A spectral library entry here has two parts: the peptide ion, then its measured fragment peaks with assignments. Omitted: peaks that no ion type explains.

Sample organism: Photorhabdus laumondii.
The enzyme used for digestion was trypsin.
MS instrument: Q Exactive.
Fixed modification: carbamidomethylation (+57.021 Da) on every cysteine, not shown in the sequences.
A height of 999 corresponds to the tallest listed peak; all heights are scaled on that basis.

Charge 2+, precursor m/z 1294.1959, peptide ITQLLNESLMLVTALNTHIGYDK
197.129 114 b2-H2O
215.140 73 b2
230.114 113 int(TQ)
242.150 95 int(QL)
262.140 80 y2
325.188 495 b3-H2O
343.198 702 b3
428.288 150 a4
438.273 79 b4-H2O
456.283 670 b4
482.225 429 y4
541.373 77 a5
569.368 228 b5
595.310 214 y5
666.386 97 b6-NH3
732.370 306 y6
795.429 117 b7-NH3
812.453 263 b7
833.415 234 y7
881.472 179 b8-H2O
899.485 162 b8
947.460 334 y8
994.558 200 b9-H2O
1012.564 134 b9
1060.544 353 y9
1125.598 100 b10-H2O
1126.587 143 b10-NH3
1131.582 413 y10
1143.611 201 b10
1214.615 74 y11-H2O
1215.616 76 y11-H2O M+1
1232.631 999 y11
1256.700 88 b11
1285.690 122 parent-NH3++
1331.699 699 y12
1444.784 600 y13
1575.824 676 y14
1688.913 304 y15
1758.917 78 y16-NH3
1775.940 487 y16
1904.991 216 y17
2002.015 100 y18-NH3
2019.042 438 y18
2132.124 200 y19
Confidence: almost certain, 99%

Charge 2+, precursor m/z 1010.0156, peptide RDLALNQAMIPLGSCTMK
147.113 97 y1
268.165 30 int(PLG)
272.135 62 b2
278.154 103 y2
355.198 43 int(PLGS)
379.201 97 y3
385.220 18 b3
456.257 29 b4
507.260 64 b9++
515.228 25 int(PLGSC)
539.231 96 y4
563.806 18 b10++
569.342 56 b5
616.274 40 int(PLGSCT)
626.262 76 y5
683.285 176 y6
683.388 45 b6
783.445 18 a7
796.367 32 y7
811.445 68 b7
854.493 29 a8
875.411 68 y8-H2O
882.480 90 b8
893.422 944 y8
985.525 44 a9
996.490 20 b9-NH3
1001.009 87 parent-H2O++
1001.505 241 parent-NH3++
1006.507 101 y9
1013.521 210 b9
1098.610 368 a10
1109.576 58 b10-NH3
1126.604 999 b10
1137.549 41 y10
1208.585 45 y11
1308.753 46 a12
1336.743 112 b12
1393.767 63 b13
1450.687 27 y13
1452.788 19 a14
1480.798 61 b14
1612.821 26 a15
1640.823 41 b15
1713.878 22 a16
1741.880 37 b16
1747.902 19 y16
1872.906 39 b17
Confidence: almost certain, 99%

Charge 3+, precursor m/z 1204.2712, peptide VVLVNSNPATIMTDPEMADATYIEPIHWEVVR
270.145 97 int(PAT)
312.228 999 b3
327.204 134 int(LVN)
383.302 132 a4
411.297 247 b4
426.271 111 int(VLVN)
502.298 121 y4
514.263 108 int(WEVV)
525.341 123 b5
544.207 110 int(PEMAD)
594.363 90 b6-H2O
612.375 91 b6
688.379 219 y5
708.404 96 b7-H2O
709.391 168 b7-NH3
726.416 180 b7
825.438 272 y6
1035.575 854 y8
1078.531 743 y18++
1136.045 131 y19++
1164.618 569 y9
1186.570 190 y20++
1252.096 441 y21++
1277.705 364 y10
1308.635 259 y22++
1359.163 175 y23++
1359.657 379 y23++ M+1
1434.203 94 y25-H2O++
1440.767 327 y11
1443.199 969 y25++
1541.811 267 y12
1592.255 98 y28-NH3++
1600.760 196 y28++
1612.853 347 y13
1727.881 212 y14
1798.913 162 y15
2156.046 724 y18
2271.083 93 y19
2372.142 110 y20
2503.167 118 y21
Confidence: almost certain, 99%

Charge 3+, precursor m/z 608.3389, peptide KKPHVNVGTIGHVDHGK
129.103 870 b2++
147.113 50 y1
186.124 102 y2-H2O
195.088 69 int(GH)
204.135 198 y2
207.124 64 int(PH-CO)
214.119 74 int(VN)
235.119 716 int(PH)
237.135 91 int(HV)
240.171 86 b2-NH3
257.197 341 b2
334.188 116 int(PHV)
341.194 445 y3
346.677 107 y6++
352.715 72 b6++
375.189 142 y7++
431.731 60 y8++
448.233 102 int(PHVN)
456.221 125 y4
481.283 78 b9++
490.593 135 y14+++
510.763 49 y10++
511.269 62 y10++ M+1
522.943 493 y15+++
537.825 54 b10++
547.303 138 int(PHVNV)
555.288 175 y5
565.643 102 y16+++
602.336 124 parent-H2O+++
666.857 143 y13++
692.347 125 y6
726.876 57 y14-NH3++
731.355 55 y7-H2O
735.385 235 y14++
741.910 76 b14++
749.369 484 y7
774.907 233 y15-H2O++
783.911 999 y15++
838.959 64 b16++
847.965 97 y16++
848.458 134 y16++ M+1
862.448 157 y8
961.557 73 b9
963.499 74 y9
1002.514 52 y10-H2O
1020.523 277 y10
1119.591 76 y11
1233.632 177 y12
1332.701 161 y13
Confidence: almost certain, 99%